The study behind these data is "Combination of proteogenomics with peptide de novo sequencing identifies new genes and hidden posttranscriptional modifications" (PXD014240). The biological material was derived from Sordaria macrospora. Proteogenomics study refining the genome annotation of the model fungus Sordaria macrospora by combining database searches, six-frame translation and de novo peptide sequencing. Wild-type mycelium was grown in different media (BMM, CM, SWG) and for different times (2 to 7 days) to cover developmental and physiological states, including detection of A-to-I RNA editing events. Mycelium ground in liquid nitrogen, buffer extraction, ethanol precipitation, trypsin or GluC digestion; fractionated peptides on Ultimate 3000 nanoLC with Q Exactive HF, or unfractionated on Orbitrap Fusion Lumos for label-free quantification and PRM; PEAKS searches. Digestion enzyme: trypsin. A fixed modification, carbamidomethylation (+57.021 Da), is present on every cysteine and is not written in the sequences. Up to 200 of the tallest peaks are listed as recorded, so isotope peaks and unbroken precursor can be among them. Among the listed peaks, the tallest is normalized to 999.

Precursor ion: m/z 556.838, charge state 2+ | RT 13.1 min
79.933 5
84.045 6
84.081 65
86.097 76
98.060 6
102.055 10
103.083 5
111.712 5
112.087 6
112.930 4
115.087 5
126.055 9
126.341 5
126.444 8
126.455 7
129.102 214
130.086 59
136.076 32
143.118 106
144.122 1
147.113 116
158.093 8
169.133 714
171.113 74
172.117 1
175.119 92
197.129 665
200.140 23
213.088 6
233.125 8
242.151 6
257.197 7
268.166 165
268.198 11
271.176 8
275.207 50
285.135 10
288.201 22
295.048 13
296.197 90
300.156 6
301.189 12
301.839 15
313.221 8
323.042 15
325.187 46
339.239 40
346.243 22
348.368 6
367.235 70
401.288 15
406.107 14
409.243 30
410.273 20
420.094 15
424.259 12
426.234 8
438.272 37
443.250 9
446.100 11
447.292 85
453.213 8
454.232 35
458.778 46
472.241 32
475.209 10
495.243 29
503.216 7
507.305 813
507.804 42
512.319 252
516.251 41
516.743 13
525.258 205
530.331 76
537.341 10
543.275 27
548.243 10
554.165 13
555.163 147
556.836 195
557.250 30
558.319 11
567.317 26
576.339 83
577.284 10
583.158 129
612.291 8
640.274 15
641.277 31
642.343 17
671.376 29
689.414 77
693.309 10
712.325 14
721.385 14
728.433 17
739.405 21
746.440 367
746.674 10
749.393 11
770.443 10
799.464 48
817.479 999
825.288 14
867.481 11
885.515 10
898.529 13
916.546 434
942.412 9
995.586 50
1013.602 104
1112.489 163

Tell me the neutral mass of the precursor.
1111.661 Da, i.e. (m/z − 1.00728) × 2.

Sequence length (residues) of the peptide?
Number of residues: 11.

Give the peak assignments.
147.113 y1 +K
275.207 y2 +K
346.243 y3 +A
447.292 y4 +T
576.339 y5 +E
689.414 y6 +I
746.440 y7 +G
817.479 y8 +A
409.243 y8^2
916.546 y9 +V
458.778 y9^2
1013.602 y10 +P
507.305 y10^2
197.129 b2 +VP
296.197 b3 +V
367.235 b4 +A
424.259 b5 +G
537.341 b6 +I
129.102 y1-H2O
130.086 y1-NH3
257.197 y2-H2O
728.433 y7-H2O
799.464 y8-H2O
898.529 y9-H2O
995.586 y10-H2O
169.133 a2
339.239 a4
556.836 precursor^2
143.118 internal-VA-CO
171.113 internal-VA
200.140 internal-AK
242.151 internal-AGI
268.166 internal-PVA
300.156 internal-GIE
301.189 internal-TAK
325.187 internal-PVAG
438.272 internal-PVAGI
567.317 internal-PVAGIE
84.045 imm E-H2O
84.081 imm K-NH3
86.097 imm L/I
102.055 imm E
144.122 internal-VA-CO isotope
172.117 internal-VA isotope
507.804 y10^2 isotope

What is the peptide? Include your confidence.
* VPVAGIETAKK [99%]